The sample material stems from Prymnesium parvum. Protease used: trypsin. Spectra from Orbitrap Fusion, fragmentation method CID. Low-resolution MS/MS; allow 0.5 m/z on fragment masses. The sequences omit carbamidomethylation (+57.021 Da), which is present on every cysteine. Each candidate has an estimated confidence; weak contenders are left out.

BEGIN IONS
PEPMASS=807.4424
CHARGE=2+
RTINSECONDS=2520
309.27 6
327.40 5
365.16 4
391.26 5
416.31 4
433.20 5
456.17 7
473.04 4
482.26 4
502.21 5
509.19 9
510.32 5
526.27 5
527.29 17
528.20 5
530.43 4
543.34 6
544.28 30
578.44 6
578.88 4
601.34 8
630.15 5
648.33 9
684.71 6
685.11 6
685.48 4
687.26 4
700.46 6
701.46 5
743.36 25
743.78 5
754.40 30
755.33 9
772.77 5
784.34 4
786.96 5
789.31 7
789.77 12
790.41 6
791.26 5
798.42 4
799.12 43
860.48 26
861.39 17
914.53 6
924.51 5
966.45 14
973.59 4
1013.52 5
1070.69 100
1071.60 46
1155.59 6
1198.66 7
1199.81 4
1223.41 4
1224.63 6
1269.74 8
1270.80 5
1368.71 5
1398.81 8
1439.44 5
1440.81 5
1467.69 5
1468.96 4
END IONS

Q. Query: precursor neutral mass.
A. From (m/z − 1.00728) × 2 we get 1612.870 Da.

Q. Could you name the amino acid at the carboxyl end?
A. It is lysine (K).

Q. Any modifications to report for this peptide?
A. None.

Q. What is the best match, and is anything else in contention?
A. KSEAQPSSVVAANVVK - 99%

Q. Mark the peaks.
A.
| m/z | ion |
|---|---|
| 416.31 | b4 |
| 526.27 | b5-H2O |
| 527.29 | b5-NH3 |
| 528.20 | b5-NH3 isotope |
| 530.43 | y5 |
| 544.28 | b5 |
| 601.34 | y6 |
| 743.36 | y15++ |
| 914.53 | b9 |
| 973.59 | y10 |
| 1013.52 | b10 |
| 1070.69 | y11 |
| 1071.60 | y11 isotope |
| 1155.59 | b12 |
| 1198.66 | y12 |
| 1199.81 | y12 isotope |
| 1269.74 | y13 |
| 1270.80 | y13 isotope |
| 1368.71 | b14 |
| 1398.81 | y14 |